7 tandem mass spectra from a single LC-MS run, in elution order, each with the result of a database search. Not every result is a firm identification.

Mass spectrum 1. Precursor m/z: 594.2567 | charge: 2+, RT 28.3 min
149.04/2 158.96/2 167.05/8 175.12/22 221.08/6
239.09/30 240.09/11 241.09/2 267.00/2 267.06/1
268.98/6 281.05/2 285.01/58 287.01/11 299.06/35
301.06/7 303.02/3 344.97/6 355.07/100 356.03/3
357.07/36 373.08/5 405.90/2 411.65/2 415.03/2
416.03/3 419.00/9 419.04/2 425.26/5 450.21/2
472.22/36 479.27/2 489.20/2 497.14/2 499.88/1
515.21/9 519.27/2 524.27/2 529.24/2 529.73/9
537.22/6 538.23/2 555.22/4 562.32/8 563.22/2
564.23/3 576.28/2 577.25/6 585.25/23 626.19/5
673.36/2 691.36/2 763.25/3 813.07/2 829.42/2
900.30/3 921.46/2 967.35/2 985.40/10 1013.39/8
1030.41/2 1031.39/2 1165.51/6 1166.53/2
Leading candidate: EDTEEHHLR plus a sodium ion in place of a proton (+21.982 Da), site not determined (65%)
Precursor neutral mass: 1186.499 Da
Peak annotations:
149.04/2 [none] 158.96/2 [none] 167.05/8 [none] 175.12/22 [y(1)] 221.08/6 [none]
239.09/30 [none] 240.09/11 [none] 241.09/2 [none] 267.00/2 [none] 267.06/1 [b(2)]
268.98/6 [none] 281.05/2 [none] 285.01/58 [none] 287.01/11 [none] 299.06/35 [none]
301.06/7 [none] 303.02/3 [none] 344.97/6 [none] 355.07/100 [none] 356.03/3 [none]
357.07/36 [none] 373.08/5 [none] 405.90/2 [none] 411.65/2 [none] 415.03/2 [none]
416.03/3 [none] 419.00/9 [none] 419.04/2 [none] 425.26/5 [y(3)] 450.21/2 [none]
472.22/36 [none] 479.27/2 [none] 489.20/2 [none] 497.14/2 [b(4)] 499.88/1 [none]
515.21/9 [none] 519.27/2 [none] 524.27/2 [none] 529.24/2 [none] 529.73/9 [none]
537.22/6 [none] 538.23/2 [none] 555.22/4 [none] 562.32/8 [y(4)] 563.22/2 [none]
564.23/3 [none] 576.28/2 [none] 577.25/6 [none] 585.25/23 [p-H2O(2+)] 626.19/5 [b(5)]
673.36/2 [y(5)-H2O] 691.36/2 [y(5)] 763.25/3 [b(6)] 813.07/2 [none] 829.42/2 [none]
900.30/3 [b(7)] 921.46/2 [y(7)] 967.35/2 [none] 985.40/10 [none] 1013.39/8 [b(8)]
1030.41/2 [none] 1031.39/2 [none] 1165.51/6 [none] 1166.53/2 [none]

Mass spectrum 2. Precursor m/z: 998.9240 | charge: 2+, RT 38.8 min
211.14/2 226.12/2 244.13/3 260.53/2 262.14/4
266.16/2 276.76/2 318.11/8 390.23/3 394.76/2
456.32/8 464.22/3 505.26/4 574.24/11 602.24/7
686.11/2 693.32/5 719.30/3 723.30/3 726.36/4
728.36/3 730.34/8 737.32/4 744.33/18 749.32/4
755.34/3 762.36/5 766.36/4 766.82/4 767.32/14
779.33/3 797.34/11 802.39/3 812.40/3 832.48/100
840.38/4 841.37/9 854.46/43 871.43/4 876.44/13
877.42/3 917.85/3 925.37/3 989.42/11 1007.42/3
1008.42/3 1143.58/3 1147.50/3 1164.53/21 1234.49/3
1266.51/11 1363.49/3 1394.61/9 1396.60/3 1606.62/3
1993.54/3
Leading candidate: MADFHKEEMDEQDKDK at M+1 (99%)
Modifications: none; Formula: C82H126N22O32S2; Calculated monoisotopic mass: 1994.8350 Da; Bonds covered: 9 of 15; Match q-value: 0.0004; Precursor neutral mass: 1995.833 Da (M+1 peak); Order taken from the database: M1-D3, F4-H5, M9-D10, E11-Q12
Peak annotations:
211.14/2 [none] 226.12/2 [none] 244.13/3 [y(2)-H2O] 260.53/2 [none] 262.14/4 [y(2)]
266.16/2 [none] 276.76/2 [none] 318.11/8 [b(3)] 390.23/3 [y(3)] 394.76/2 [none]
456.32/8 [none] 464.22/3 [none] 505.26/4 [y(4)] 574.24/11 [a(5)] 602.24/7 [b(5)]
686.11/2 [none] 693.32/5 [none] 719.30/3 [none] 723.30/3 [none] 726.36/4 [none]
728.36/3 [none] 730.34/8 [b(6)] 737.32/4 [none] 744.33/18 [none] 749.32/4 [none]
755.34/3 [none] 762.36/5 [y(6)] 766.36/4 [none] 766.82/4 [none] 767.32/14 [none]
779.33/3 [none] 797.34/11 [none] 802.39/3 [none] 812.40/3 [none] 832.48/100 [none]
840.38/4 [none] 841.37/9 [b(7)-H2O] 854.46/43 [none] 871.43/4 [none] 876.44/13 [none]
877.42/3 [none] 917.85/3 [none] 925.37/3 [b(15)(2+)] 989.42/11 [p-H2O(2+)] 1007.42/3 [none]
1008.42/3 [y(8)] 1143.58/3 [none] 1147.50/3 [none] 1164.53/21 [none] 1234.49/3 [b(10)]
1266.51/11 [y(10)] 1363.49/3 [none] 1394.61/9 [y(11)] 1396.60/3 [none] 1606.62/3 [b(13)]
1993.54/3 [none]

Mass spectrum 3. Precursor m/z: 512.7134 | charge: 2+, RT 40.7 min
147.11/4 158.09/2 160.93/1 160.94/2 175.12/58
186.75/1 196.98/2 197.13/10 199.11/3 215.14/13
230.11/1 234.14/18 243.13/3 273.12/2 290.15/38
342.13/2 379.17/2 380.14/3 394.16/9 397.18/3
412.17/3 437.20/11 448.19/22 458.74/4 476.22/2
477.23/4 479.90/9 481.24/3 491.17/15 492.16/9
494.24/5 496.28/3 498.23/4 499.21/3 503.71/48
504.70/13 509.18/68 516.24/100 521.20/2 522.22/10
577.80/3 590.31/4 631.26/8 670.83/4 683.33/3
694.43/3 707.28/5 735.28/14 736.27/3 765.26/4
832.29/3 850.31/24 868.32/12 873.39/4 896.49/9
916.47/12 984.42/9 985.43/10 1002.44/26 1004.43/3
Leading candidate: EIEDPEDR, carrying a sodium ion in place of a proton (+21.982 Da) at an undetermined site (90%)
From protein: Calnexin (Canx, P35565); Species: Rattus norvegicus; Precursor neutral mass: 1023.412 Da
Peak annotations:
147.11/4 [none] 158.09/2 [y(1)-NH3] 160.93/1 [none] 160.94/2 [none] 175.12/58 [y(1)]
186.75/1 [none] 196.98/2 [none] 197.13/10 [none] 199.11/3 [none] 215.14/13 [a(2)]
230.11/1 [none] 234.14/18 [none] 243.13/3 [b(2)] 273.12/2 [y(2)-NH3] 290.15/38 [y(2)]
342.13/2 [internal DPE] 379.17/2 [none] 380.14/3 [internal IE(+21.98)D] 394.16/9 [b(3)] 397.18/3 [none]
412.17/3 [none] 437.20/11 [none] 448.19/22 [y(7)(2+)] 458.74/4 [none] 476.22/2 [none]
477.23/4 [none] 479.90/9 [none] 481.24/3 [none] 491.17/15 [b(4)-H2O] 492.16/9 [none]
494.24/5 [none] 496.28/3 [none] 498.23/4 [y(4)-H2O] 499.21/3 [y(4)-NH3] 503.71/48 [p-H2O(2+)]
504.70/13 [none] 509.18/68 [b(4)] 516.24/100 [y(4)] 521.20/2 [none] 522.22/10 [none]
577.80/3 [none] 590.31/4 [none] 631.26/8 [y(5)] 670.83/4 [none] 683.33/3 [none]
694.43/3 [none] 707.28/5 [a(6)] 735.28/14 [b(6)] 736.27/3 [none] 765.26/4 [y(6)-NH3]
832.29/3 [b(7)-H2O] 850.31/24 [b(7)] 868.32/12 [none] 873.39/4 [none] 896.49/9 [none]
916.47/12 [none] 984.42/9 [none] 985.43/10 [none] 1002.44/26 [none] 1004.43/3 [none]

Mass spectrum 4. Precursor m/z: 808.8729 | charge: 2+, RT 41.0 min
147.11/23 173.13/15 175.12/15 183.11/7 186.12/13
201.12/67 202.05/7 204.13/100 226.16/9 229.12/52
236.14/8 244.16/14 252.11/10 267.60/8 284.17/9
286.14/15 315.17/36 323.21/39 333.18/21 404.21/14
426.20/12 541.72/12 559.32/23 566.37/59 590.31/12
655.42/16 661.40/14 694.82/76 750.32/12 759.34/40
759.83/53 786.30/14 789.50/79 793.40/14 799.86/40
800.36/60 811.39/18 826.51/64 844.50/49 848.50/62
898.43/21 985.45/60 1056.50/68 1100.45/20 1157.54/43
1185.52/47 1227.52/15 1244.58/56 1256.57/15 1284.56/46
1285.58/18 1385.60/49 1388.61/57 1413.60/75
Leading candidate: no peptide assigned
Precursor neutral mass: 1615.731 Da

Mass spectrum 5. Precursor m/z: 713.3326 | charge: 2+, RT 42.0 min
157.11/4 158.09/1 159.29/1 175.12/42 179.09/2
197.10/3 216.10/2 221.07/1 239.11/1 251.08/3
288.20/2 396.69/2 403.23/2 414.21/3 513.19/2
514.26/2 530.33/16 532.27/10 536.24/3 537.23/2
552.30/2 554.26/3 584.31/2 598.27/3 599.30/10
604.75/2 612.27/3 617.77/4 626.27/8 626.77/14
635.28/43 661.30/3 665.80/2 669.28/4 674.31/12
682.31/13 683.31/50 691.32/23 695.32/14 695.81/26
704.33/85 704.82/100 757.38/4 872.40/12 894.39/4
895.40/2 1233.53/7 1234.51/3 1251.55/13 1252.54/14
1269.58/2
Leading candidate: RAGELTEDEVER and a sodium ion in place of a proton (+21.982 Da), position not fixed by the fragments (90%)
Precursor neutral mass: 1424.651 Da
Peak annotations:
157.11/4 [y(1)-H2O] 158.09/1 [y(1)-NH3] 159.29/1 [none] 175.12/42 [y(1)] 179.09/2 [none]
197.10/3 [none] 216.10/2 [none] 221.07/1 [none] 239.11/1 [none] 251.08/3 [none]
288.20/2 [none] 396.69/2 [none] 403.23/2 [y(3)] 414.21/3 [b(4)] 513.19/2 [none]
514.26/2 [none] 530.33/16 [none] 532.27/10 [none] 536.24/3 [y(4)-H2O] 537.23/2 [y(4)-NH3]
552.30/2 [none] 554.26/3 [y(4)] 584.31/2 [none] 598.27/3 [none] 599.30/10 [none]
604.75/2 [none] 612.27/3 [none] 617.77/4 [b(11)-NH3(2+)] 626.27/8 [b(11)(2+)] 626.77/14 [y(11)-NH3(2+)]
635.28/43 [y(11)(2+)] 661.30/3 [none] 665.80/2 [none] 669.28/4 [y(5)] 674.31/12 [none]
682.31/13 [none] 683.31/50 [none] 691.32/23 [none] 695.32/14 [none] 695.81/26 [none]
704.33/85 [p-H2O(2+)] 704.82/100 [p-NH3(2+)] 757.38/4 [b(7)] 872.40/12 [b(8)] 894.39/4 [none]
895.40/2 [none] 1233.53/7 [b(11)-H2O] 1234.51/3 [b(11)-NH3] 1251.55/13 [b(11)] 1252.54/14 [y(11)-NH3]
1269.58/2 [none]

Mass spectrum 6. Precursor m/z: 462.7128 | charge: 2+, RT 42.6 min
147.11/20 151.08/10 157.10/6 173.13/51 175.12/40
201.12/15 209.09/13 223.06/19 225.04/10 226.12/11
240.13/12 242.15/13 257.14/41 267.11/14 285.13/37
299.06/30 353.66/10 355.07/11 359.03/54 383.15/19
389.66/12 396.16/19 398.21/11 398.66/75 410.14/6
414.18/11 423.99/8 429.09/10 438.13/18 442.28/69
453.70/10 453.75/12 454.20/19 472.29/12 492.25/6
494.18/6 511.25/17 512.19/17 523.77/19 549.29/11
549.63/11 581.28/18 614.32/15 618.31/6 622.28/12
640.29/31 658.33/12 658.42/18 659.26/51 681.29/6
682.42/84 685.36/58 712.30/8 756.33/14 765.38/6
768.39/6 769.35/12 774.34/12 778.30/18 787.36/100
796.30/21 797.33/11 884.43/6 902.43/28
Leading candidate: HFELGGDK with a sodium ion in place of a proton (+21.982 Da); the site is not settled (90%)
Precursor neutral mass: 923.411 Da
Peak annotations:
147.11/20 [y(1)] 151.08/10 [none] 157.10/6 [none] 173.13/51 [none] 175.12/40 [none]
201.12/15 [none] 209.09/13 [none] 223.06/19 [none] 225.04/10 [none] 226.12/11 [none]
240.13/12 [none] 242.15/13 [none] 257.14/41 [a(2)] 267.11/14 [none] 285.13/37 [b(2)]
299.06/30 [none] 353.66/10 [none] 355.07/11 [none] 359.03/54 [none] 383.15/19 [none]
389.66/12 [b(7)(2+)] 396.16/19 [b(3)-H2O] 398.21/11 [none] 398.66/75 [none] 410.14/6 [none]
414.18/11 [b(3)] 423.99/8 [none] 429.09/10 [none] 438.13/18 [none] 442.28/69 [none]
453.70/10 [none] 453.75/12 [none] 454.20/19 [p-NH3(2+)] 472.29/12 [none] 492.25/6 [none]
494.18/6 [none] 511.25/17 [y(5)] 512.19/17 [none] 523.77/19 [none] 549.29/11 [none]
549.63/11 [none] 581.28/18 [none] 614.32/15 [none] 618.31/6 [none] 622.28/12 [y(6)-H2O]
640.29/31 [y(6)] 658.33/12 [none] 658.42/18 [none] 659.26/51 [none] 681.29/6 [none]
682.42/84 [none] 685.36/58 [none] 712.30/8 [none] 756.33/14 [none] 765.38/6 [none]
768.39/6 [none] 769.35/12 [y(7)-H2O] 774.34/12 [none] 778.30/18 [b(7)] 787.36/100 [y(7)]
796.30/21 [none] 797.33/11 [none] 884.43/6 [none] 902.43/28 [none]

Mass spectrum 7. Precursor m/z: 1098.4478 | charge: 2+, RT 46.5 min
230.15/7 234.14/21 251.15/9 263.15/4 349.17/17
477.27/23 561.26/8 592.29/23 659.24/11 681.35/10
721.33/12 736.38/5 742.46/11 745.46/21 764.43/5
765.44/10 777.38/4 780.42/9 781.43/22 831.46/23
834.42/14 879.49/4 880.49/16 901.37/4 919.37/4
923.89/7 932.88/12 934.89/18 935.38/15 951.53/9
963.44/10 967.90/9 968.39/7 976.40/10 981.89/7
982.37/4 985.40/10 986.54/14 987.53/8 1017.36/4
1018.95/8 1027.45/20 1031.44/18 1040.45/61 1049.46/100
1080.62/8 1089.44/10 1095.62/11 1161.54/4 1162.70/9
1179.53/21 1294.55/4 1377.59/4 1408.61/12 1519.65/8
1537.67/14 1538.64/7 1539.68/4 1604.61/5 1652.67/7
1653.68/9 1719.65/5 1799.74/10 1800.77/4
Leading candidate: KTS(+79.97)FDENDSEELEDKDSK (95%)
Modifications: phosphorylation on S3; Formula: C86H135N22O43P; Calculated monoisotopic mass: 2194.8791 Da; Bonds covered: 13 of 17; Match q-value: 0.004; Precursor neutral mass: 2194.881 Da; Order taken from the database: K1-T2, S9-E11, S17-K18
Peak annotations:
230.15/7 [b(2)] 234.14/21 [y(2)] 251.15/9 [none] 263.15/4 [none] 349.17/17 [y(3)]
477.27/23 [y(4)] 561.26/8 [b(5)-H3PO4] 592.29/23 [y(5)] 659.24/11 [b(5)] 681.35/10 [none]
721.33/12 [y(6)] 736.38/5 [none] 742.46/11 [none] 745.46/21 [none] 764.43/5 [none]
765.44/10 [none] 777.38/4 [none] 780.42/9 [none] 781.43/22 [none] 831.46/23 [none]
834.42/14 [y(7)] 879.49/4 [none] 880.49/16 [none] 901.37/4 [none] 919.37/4 [b(8)-H3PO4]
923.89/7 [none] 932.88/12 [b(16)-H3PO4(2+)] 934.89/18 [y(16)-H3PO4(2+)] 935.38/15 [none] 951.53/9 [none]
963.44/10 [none] 967.90/9 [none] 968.39/7 [none] 976.40/10 [b(17)-H3PO4(2+)] 981.89/7 [b(16)(2+)]
982.37/4 [none] 985.40/10 [y(17)-H3PO4(2+)] 986.54/14 [none] 987.53/8 [none] 1017.36/4 [b(8)]
1018.95/8 [none] 1027.45/20 [none] 1031.44/18 [none] 1040.45/61 [none] 1049.46/100 [p-H3PO4(2+)]
1080.62/8 [none] 1089.44/10 [p-H2O(2+)] 1095.62/11 [none] 1161.54/4 [y(10)-H2O] 1162.70/9 [none]
1179.53/21 [y(10)] 1294.55/4 [y(11)] 1377.59/4 [b(12)-H3PO4] 1408.61/12 [y(12)] 1519.65/8 [y(13)-H2O]
1537.67/14 [y(13)] 1538.64/7 [none] 1539.68/4 [none] 1604.61/5 [b(13)] 1652.67/7 [y(14)]
1653.68/9 [y(14) isotope] 1719.65/5 [b(14)] 1799.74/10 [y(15)] 1800.77/4 [none]

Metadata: Species: Rattus norvegicus. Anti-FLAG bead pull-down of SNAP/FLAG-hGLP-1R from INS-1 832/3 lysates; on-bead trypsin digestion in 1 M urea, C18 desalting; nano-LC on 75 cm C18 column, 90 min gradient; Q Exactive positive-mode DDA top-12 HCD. The protein sample was treated with trypsin for digestion. Spectra were acquired by HCD fragmentation; the instrument was Q Exactive.